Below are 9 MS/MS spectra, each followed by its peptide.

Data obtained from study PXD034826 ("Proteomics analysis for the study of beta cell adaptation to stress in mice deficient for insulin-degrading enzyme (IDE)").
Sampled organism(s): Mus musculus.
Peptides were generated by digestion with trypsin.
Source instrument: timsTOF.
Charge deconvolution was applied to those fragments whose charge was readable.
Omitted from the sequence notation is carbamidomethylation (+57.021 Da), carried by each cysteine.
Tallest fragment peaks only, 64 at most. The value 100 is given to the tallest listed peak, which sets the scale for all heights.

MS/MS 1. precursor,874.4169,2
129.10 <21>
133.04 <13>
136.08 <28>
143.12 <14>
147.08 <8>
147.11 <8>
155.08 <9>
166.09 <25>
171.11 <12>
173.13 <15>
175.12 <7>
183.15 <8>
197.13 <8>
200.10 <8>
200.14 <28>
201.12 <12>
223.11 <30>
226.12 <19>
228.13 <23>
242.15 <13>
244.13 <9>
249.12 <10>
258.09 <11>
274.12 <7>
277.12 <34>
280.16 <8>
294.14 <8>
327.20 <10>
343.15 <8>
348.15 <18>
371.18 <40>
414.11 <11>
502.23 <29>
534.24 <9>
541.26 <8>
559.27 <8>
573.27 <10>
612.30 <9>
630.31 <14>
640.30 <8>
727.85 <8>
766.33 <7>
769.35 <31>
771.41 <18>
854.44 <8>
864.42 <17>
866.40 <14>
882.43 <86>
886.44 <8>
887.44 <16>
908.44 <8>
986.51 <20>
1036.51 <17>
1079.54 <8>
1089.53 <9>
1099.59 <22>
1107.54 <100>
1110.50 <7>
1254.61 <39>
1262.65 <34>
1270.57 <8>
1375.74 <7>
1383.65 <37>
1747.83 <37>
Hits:
1. QAWMFSSFLERAFQ - 0.90
Modifications: none
Calculated mass: 1746.8188 Da
Error: +0.2 ppm
Peak labels:
| m/z | ion |
|---|---|
| 1383.65 | b11 |
| 1747.83 | precursor |
| 277.12 | y2-NH3 |
| 348.15 | y3-NH3 |
| 294.14 | y2 |
| 200.10 | b2 |
| 727.85 | b12++ |
| 147.08 | y1 |

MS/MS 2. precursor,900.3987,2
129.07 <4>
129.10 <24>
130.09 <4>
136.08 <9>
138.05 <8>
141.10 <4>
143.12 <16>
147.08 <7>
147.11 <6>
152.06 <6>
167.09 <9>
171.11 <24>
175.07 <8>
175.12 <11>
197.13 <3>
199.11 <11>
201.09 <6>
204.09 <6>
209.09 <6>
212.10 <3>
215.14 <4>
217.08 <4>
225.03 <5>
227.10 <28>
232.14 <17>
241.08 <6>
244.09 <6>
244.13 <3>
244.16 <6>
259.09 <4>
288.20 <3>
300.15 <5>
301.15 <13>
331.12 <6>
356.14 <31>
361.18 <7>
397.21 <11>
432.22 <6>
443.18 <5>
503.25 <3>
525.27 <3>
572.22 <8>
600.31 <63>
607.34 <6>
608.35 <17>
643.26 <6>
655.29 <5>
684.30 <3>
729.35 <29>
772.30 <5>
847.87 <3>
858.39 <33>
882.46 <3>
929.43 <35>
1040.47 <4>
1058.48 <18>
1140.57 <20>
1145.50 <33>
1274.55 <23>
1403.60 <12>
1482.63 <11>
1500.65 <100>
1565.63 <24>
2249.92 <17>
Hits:
1. VAEPEESEAEEPAAEGR - 0.99
Modifications: none
Calculated mass: 1798.7857 Da
Error: -1.6 ppm
Peak labels:
| m/z | ion |
|---|---|
| 1500.65 | y14 |
| 600.31 | y6 |
| 929.43 | y9 |
| 858.39 | y8 |
| 1145.50 | y11 |
| 356.14 | internal EPE |
| 729.35 | y7 |
| 227.10 | internal EP |
| 171.11 | b2 |
| 1274.55 | y12 |
| 1058.48 | y10 |
| 232.14 | y2 |
| 143.12 | a2 |
| 1403.60 | y13 |
| 199.11 | internal EP-CO |
| 1482.63 | y14-H2O |
| 397.21 | b4 |
| 175.12 | y1 |
| 572.22 | internal PEESE |
| 361.18 | y3 |
| 209.09 | internal EP-H2O |
| 432.22 | y4 |
| 201.09 | internal AE |
| 643.26 | internal PEESEA |
| 241.08 | internal EE-H2O |
| 655.29 | b6 |
| 443.18 | internal PEES |
| 300.15 | b3 |
| 1040.47 | y10-H2O |
| 217.08 | internal ES |
| 259.09 | internal EE |
| 503.25 | y5 |

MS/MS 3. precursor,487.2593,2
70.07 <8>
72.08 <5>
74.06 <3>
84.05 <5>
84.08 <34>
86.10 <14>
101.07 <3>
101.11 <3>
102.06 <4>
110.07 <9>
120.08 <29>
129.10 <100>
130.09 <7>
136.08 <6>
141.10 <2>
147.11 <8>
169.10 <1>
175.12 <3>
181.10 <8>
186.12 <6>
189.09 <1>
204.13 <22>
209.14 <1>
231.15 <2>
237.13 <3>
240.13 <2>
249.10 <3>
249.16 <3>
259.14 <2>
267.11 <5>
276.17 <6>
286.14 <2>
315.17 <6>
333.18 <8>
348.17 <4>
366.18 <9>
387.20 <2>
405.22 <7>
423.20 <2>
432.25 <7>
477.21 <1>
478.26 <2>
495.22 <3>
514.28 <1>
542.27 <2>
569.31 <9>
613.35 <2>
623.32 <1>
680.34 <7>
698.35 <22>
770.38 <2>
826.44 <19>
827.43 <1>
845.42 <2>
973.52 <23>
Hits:
1. FKEHVEGK - 0.99
Modifications: none
Calculated mass: 972.5029 Da
Error: +1.2 ppm
Peak labels:
| m/z | ion |
|---|---|
| 129.10 | y1-H2O |
| 84.08 | imm(K-NH3) |
| 120.08 | imm(F) |
| 973.52 | precursor |
| 698.35 | y6 |
| 204.13 | y2 |
| 826.44 | y7 |
| 110.07 | imm(H) |
| 569.31 | y5 |
| 366.18 | internal EHV |
| 333.18 | y3 |
| 147.11 | y1 |
| 432.25 | y4 |
| 130.09 | y1-NH3 |
| 680.34 | y6-H2O |
| 405.22 | b3 |
| 315.17 | y3-H2O |
| 276.17 | b2 |
| 186.12 | y2-H2O |
| 84.05 | imm(E-H2O) |
| 267.11 | internal EH |
| 72.08 | imm(V) |
| 102.06 | imm(E) |
| 348.17 | internal EHV-H2O |
| 249.10 | internal EH-H2O |
| 237.13 | internal HV |
| 101.11 | imm(K) |
| 495.22 | internal EHVE |
| 423.20 | internal HVEG |
| 286.14 | internal VEG |
| 478.26 | precursor-H2O++ |
| 259.14 | b2-NH3 |
| 387.20 | b3-H2O |
| 770.38 | b6 |
| 542.27 | b4 |
| 514.28 | a4 |
| 209.14 | internal HV-CO |

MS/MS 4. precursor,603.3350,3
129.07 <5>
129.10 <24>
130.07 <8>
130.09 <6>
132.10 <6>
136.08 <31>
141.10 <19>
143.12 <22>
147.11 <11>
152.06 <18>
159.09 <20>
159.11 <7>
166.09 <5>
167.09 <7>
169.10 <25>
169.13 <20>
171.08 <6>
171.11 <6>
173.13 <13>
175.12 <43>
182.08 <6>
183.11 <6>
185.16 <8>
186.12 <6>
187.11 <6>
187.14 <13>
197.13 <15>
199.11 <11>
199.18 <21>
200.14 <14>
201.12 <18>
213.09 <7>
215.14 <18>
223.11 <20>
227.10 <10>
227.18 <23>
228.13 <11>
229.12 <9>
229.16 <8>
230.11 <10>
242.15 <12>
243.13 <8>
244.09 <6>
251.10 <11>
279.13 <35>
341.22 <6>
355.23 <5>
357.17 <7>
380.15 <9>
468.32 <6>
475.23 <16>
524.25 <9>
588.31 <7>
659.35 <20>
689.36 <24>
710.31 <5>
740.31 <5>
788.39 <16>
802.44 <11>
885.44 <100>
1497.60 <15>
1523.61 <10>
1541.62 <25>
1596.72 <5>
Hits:
1. LLLQIENVPENQLER - 0.90
Modifications: none
Calculated mass: 1806.9840 Da
Error: -0.4 ppm
Peak labels:
| m/z | ion |
|---|---|
| 885.44 | y7 |
| 175.12 | y1 |
| 227.18 | b2 |
| 199.18 | a2 |
| 659.35 | y5 |
| 788.39 | y6 |
| 468.32 | b4 |
| 355.23 | internal LLQ |

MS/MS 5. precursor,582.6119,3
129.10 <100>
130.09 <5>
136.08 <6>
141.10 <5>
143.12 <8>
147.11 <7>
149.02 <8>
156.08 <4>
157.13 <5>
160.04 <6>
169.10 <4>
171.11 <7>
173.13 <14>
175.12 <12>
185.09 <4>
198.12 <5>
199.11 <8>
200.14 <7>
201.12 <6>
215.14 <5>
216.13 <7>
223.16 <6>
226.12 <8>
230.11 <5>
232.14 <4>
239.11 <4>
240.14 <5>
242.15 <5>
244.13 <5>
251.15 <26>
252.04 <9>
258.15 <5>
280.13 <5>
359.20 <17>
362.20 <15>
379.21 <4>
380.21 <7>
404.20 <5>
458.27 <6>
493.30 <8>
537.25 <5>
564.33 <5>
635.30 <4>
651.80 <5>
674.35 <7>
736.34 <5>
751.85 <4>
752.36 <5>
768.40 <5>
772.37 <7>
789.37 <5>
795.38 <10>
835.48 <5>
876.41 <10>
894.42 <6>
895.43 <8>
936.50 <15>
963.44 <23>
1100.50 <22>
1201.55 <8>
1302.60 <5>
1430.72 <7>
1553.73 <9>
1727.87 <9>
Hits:
1. RSAEDENEHKVEFR - 0.90
Modifications: none
Calculated mass: 1744.8129 Da
Error: +0.6 ppm
Peak labels:
| m/z | ion |
|---|---|
| 175.12 | y1 |
| 795.38 | y13++ |
| 1553.73 | b13-H2O |
| 226.12 | y3++ |
| 651.80 | y10++ |
| 1302.60 | y10 |
| 752.36 | y12++ isotope |
| 280.13 | b5++ |
| 751.85 | y12++ |

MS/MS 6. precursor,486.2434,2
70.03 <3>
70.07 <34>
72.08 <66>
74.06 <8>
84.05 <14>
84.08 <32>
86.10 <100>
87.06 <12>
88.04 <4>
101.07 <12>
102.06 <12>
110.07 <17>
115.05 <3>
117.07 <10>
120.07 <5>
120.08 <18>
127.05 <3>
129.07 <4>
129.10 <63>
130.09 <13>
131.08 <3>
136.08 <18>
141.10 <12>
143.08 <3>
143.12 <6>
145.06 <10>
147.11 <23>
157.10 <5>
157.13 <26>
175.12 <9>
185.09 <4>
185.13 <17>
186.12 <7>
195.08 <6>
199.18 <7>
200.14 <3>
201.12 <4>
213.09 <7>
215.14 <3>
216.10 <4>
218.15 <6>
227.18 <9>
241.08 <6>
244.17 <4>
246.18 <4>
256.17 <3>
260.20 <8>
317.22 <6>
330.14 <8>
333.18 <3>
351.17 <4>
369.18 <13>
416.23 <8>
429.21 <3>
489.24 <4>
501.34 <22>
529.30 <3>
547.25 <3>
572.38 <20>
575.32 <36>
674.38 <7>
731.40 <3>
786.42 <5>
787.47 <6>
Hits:
1. (-17.03)-QEGVSNQVK - 0.99
Modifications: cyclisation to pyroglutamate on the N-terminus
Calculated mass: 970.4720 Da
Error: +0.3 ppm
Peak labels:
| m/z | ion |
|---|---|
| 72.08 | imm(V) |
| 129.10 | y1-H2O |
| 575.32 | y5 |
| 84.08 | imm(K-NH3) |
| 147.11 | y1 |
| 84.05 | a1 |
| 130.09 | y1-NH3 |
| 87.06 | imm(N) |
| 101.07 | imm(Q) |
| 102.06 | imm(E) |
| 330.14 | internal SNQ |
| 213.09 | a2 |
| 674.38 | y6 |
| 241.08 | b2 |
| 246.18 | y2 |
| 429.21 | internal VSNQ |
| 731.40 | y7 |

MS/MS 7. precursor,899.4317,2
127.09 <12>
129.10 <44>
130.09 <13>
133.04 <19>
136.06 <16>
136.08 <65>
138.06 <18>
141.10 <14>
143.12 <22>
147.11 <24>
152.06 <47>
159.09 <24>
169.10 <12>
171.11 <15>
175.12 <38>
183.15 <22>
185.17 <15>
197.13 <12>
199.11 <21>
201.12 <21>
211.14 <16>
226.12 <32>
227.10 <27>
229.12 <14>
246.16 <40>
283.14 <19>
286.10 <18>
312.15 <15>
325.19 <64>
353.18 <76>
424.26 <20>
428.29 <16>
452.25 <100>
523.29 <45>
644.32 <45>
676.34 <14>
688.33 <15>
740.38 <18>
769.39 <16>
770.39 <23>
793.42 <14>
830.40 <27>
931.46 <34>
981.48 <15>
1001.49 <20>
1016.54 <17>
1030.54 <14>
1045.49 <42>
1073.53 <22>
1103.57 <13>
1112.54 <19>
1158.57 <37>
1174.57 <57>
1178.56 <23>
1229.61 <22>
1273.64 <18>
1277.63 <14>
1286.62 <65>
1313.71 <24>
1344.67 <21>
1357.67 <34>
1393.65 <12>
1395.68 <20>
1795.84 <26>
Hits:
1. SAGPQAGALSQWPWDAR - 0.90
Modifications: none
Calculated mass: 1796.8594 Da
Error: -5.9 ppm
Peak labels:
| m/z | ion |
|---|---|
| 1286.62 | y11 |
| 644.32 | y5 |
| 1045.49 | y8 |
| 246.16 | y2 |
| 175.12 | y1 |
| 1158.57 | y9 |
| 1357.67 | y12 |
| 226.12 | internal AGP |
| 830.40 | y6 |
| 159.09 | imm(W) |
| 1229.61 | y10 |
| 283.14 | internal GPQ |

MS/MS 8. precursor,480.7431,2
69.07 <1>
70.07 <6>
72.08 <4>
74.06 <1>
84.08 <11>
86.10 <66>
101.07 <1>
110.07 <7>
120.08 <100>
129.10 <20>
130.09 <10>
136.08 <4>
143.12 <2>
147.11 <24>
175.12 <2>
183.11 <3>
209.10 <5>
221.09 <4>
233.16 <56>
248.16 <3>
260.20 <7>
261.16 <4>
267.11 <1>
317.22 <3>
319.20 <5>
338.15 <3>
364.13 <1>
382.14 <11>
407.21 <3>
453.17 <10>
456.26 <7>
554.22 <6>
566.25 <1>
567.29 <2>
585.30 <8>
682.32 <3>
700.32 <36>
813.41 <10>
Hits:
1. FIDEHATK - 0.99
Modifications: none
Calculated mass: 959.4712 Da
Error: +0.4 ppm
Peak labels:
| m/z | ion |
|---|---|
| 120.08 | imm(F) |
| 86.10 | imm(L/I) |
| 233.16 | a2 |
| 700.32 | y6 |
| 147.11 | y1 |
| 129.10 | y1-H2O |
| 84.08 | imm(K-NH3) |
| 382.14 | internal DEH |
| 453.17 | internal DEHA |
| 813.41 | y7 |
| 130.09 | y1-NH3 |
| 585.30 | y5 |
| 110.07 | imm(H) |
| 456.26 | y4 |
| 319.20 | y3 |
| 209.10 | internal HA |
| 261.16 | b2 |
| 682.32 | y6-H2O |
| 248.16 | y2 |
| 407.21 | y7++ |
| 338.15 | internal EHA |
| 567.29 | y5-H2O |
| 267.11 | internal EH |
| 364.13 | internal DEH-H2O |
| 74.06 | imm(T) |

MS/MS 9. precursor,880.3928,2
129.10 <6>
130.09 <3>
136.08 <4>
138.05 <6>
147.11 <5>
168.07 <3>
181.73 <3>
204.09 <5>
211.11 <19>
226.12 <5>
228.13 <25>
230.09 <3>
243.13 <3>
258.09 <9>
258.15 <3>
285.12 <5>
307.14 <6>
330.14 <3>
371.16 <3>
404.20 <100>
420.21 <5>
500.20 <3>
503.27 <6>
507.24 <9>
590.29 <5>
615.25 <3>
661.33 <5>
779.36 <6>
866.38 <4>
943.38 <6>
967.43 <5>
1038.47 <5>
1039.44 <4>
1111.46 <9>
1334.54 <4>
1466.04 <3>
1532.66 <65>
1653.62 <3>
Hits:
1. VQPTGDENEEASVPCK - 0.99
Modifications: only the fixed ones
Calculated mass: 1758.7730 Da
Error: -1.1 ppm
Peak labels:
| m/z | ion |
|---|---|
| 404.20 | y3 |
| 1532.66 | y14 |
| 228.13 | b2 |
| 211.11 | b2-NH3 |
| 258.09 | internal PC |
| 129.10 | y1-H2O |
| 307.14 | y2 |
| 503.27 | y4 |
| 590.29 | y5 |
| 147.11 | y1 |
| 226.12 | internal QP |
| 661.33 | y6 |
| 1334.54 | y12 |
| 371.16 | internal PTGD |
| 500.20 | internal PTGDE |
| 130.09 | y1-NH3 |
| 230.09 | internal PC-CO |